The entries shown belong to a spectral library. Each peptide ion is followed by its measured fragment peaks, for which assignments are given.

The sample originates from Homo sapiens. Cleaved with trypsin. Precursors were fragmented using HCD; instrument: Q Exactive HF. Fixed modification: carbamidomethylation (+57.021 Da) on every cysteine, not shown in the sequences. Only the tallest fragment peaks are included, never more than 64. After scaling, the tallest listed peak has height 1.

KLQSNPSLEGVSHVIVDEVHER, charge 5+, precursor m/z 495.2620
1095.580   0.126 "y9"
996.511   0.361 "y8"
883.427   0.276 "y7"
860.411   0.082
818.439   0.078
803.425   0.150
802.907   0.146 "y14++"
784.360   0.282 "y6"
757.401   0.259
738.384   0.228 "y13++"
737.393   0.076 "b7-H2O"
704.386   0.118
692.456   0.083
686.364   0.295
674.384   0.162
670.344   0.079
669.331   0.188 "y5"
660.341   0.153 "y11++"
651.339   0.095
630.383   0.081
617.327   0.085
593.383   0.111
591.289   0.120
571.332   0.609
559.359   0.100
554.295   0.342 "b5-NH3"
540.289   0.166 "y4"
536.279   0.138
529.604   0.138
492.592   0.126 "y13+++"
492.218   0.078
488.322   0.076
480.301   0.221
458.251   0.738
444.254   0.250
441.222   0.371 "y3"
401.113   0.380
370.244   0.086 "b3"
369.201   0.092 "b7-H2O++"
355.698   0.081
355.108   0.102
324.167   0.121 "int. VSH"
304.162   0.156 "y2"
284.172   0.091
272.172   1.000
270.650   0.099 "y4++"
263.140   0.300
255.145   0.103
243.134   0.082
225.099   0.146
221.113   0.176 "y3++"
215.139   0.179
215.049   0.108
213.160   0.110
205.065   0.142
202.082   0.161
201.124   0.182
187.072   0.104
187.054   0.111
185.165   0.156
185.093   0.079
183.113   0.078
175.119   0.484 "y1"
173.129   0.326
How sure: 99%

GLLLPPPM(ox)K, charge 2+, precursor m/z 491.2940
832.231   0.012
698.385   0.026 "y6"
634.388   0.027 "y6-CH4SO"
585.303   0.421 "y5"
567.296   0.029
521.306   0.177 "y5-CH4SO"
488.251   0.208 "y4"
470.240   0.015 "y4-H2O"
457.208   0.048
446.594   0.012
445.230   0.115
445.122   0.014
444.282   0.031
443.907   0.017
439.201   0.014 "int. PPPM(ox)"
424.253   0.106 "y4-CH4SO"
391.198   0.130 "y3"
360.157   0.026
327.201   0.047 "y3-CH4SO"
296.158   0.011
294.148   0.013 "y2"
293.155   0.112 "y5++"
284.196   0.407 "b3"
284.165   0.021
261.154   0.016 "y5-CH4SO++"
256.200   0.014 "a3"
245.094   0.029 "int. PM(ox)"
239.174   0.104
235.143   0.011
227.174   0.023 "int. LL"
211.178   0.016
211.142   0.012 "int. LP"
199.180   0.063 "int. LL-CO"
195.112   0.055 "int. PP"
183.149   0.020 "int. LP-CO"
181.096   0.017
175.118   0.033
171.112   0.283 "b2"
171.098   0.021
169.133   0.014
167.116   0.011 "int. PP-CO"
159.091   0.013
147.112   0.037 "y1"
147.058   0.015
143.117   0.167 "a2"
136.075   0.042
130.086   0.021 "y1-NH3"
129.102   0.060 "y1-H2O"
126.054   0.049
120.080   0.067
110.071   0.032
101.071   0.013
98.060   0.020
97.083   0.010
86.097   1.000 "imm. L/I"
84.081   0.029 "imm. K-NH3"
84.045   0.018
81.756   0.010
72.081   0.075
70.066   0.123 "imm. P"
How sure: 99%